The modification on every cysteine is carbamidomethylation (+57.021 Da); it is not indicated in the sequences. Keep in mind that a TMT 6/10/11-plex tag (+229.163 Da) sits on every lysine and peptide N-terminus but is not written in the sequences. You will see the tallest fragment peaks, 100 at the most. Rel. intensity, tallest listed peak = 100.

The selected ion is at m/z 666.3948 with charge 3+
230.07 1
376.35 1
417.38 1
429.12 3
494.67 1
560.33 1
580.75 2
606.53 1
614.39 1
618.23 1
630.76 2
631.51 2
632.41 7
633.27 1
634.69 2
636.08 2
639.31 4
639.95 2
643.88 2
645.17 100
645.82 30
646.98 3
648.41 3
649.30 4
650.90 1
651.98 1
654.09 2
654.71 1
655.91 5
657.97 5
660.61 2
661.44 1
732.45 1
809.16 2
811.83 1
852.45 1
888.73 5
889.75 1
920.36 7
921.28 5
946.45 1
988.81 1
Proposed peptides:
#1 SSTINTIM(+15.99)GNKK	90%
Elemental formula: C77[13C]12H156N19[15N]3O26S | Share of listed intensity explained: 1% | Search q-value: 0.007 | Protein match: Large subunit GTPase 1 homolog (LSG1, Q9H089) | Location: 400-411 | Observed mass: 1996.163 Da
Assigned peaks:
* 660.61 = precursor-H2O+++

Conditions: Species: Homo sapiens. Digestion protease: trypsin. Precursors were fragmented using CID; instrument: Orbitrap Fusion. Expect fragment mass errors of up to 0.5 m/z.